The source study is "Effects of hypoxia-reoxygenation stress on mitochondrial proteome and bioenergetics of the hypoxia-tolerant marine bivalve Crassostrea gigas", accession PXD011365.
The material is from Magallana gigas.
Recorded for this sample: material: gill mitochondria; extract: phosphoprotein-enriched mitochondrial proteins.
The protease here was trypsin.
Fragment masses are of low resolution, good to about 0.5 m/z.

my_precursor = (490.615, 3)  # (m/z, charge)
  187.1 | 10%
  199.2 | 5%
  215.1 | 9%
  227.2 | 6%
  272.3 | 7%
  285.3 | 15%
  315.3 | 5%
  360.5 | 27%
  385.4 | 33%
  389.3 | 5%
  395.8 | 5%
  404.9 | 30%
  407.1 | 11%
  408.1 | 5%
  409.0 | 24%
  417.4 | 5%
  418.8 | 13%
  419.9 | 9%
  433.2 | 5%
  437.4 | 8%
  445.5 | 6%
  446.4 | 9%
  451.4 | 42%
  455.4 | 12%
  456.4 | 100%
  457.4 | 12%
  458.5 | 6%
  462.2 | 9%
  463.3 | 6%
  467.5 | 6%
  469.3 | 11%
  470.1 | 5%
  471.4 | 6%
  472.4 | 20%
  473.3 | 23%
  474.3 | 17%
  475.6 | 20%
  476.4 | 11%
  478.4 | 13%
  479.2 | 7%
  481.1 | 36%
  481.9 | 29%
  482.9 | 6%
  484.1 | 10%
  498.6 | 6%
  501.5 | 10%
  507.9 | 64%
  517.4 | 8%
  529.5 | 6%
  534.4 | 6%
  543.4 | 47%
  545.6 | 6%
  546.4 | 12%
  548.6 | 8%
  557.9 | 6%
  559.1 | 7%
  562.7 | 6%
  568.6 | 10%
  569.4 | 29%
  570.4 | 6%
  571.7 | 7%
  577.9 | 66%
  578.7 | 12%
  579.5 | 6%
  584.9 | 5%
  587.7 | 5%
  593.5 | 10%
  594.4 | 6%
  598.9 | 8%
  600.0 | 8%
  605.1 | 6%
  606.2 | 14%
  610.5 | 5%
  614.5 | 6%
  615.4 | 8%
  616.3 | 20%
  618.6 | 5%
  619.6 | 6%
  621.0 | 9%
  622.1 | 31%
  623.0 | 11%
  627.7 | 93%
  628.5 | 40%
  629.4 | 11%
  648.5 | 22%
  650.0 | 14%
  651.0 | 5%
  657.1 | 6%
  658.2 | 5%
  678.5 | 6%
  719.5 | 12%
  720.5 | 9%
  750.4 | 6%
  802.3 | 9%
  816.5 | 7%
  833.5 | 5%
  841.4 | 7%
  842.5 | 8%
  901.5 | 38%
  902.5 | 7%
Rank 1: SSVDKVADVIAIPR - confident, 99%
Bond coverage: 9 of 13
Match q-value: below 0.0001
Source protein: Interferon-induced protein 44 (CGI_10010773, K1QW14)
Location: 432-445
Protein's organism: Magallana gigas
Neutral mass: 1468.823 Da
Residues whose order the peaks leave open: S1-V3, A7-D8, P13-R14
Fragment annotation: y4 (456.4); b10 2+ (507.9); b11 2+ (543.4); b9 2+ (451.4); b9 (901.5); y3 (385.4); y5 (569.4); b13 2+ or y12 2+ (648.5); b6 (616.3); y5 2+ (285.3); y4 M+1 (457.4); b8 (802.3); y11 2+ (598.9); b5 (517.4); y2 (272.3); b9 M+1 (902.5); y5 M+1 (570.4); b4 (389.3)